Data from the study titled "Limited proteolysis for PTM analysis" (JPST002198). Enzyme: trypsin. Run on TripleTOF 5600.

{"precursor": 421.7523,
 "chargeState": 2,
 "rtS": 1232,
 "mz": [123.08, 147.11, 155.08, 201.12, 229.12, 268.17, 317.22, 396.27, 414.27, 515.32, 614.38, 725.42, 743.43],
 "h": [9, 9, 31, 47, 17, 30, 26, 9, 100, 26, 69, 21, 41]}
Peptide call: VEVTPGLK (0.99)
PTMs: none; Molecular formula: C38H67N9O12; Precursor mass error: -1.0 ppm; Share of listed intensity explained: 89%; Bond coverage: 6 of 7; From protein: Ribosomal large subunit pseudouridine synthase B (rluB, Q8X4Q8); Position in protein: 42-49
Fragment assignments:
- y1 +K, 147.11
- y3 +GL, 317.22
- y4 +P, 414.27
- y5 +T, 515.32
- y6 +V, 614.38
- y7 +E, 743.43
- b2 +VE, 229.12
- y7-H2O, 725.42
- a2, 201.12
- internal-PG, 155.08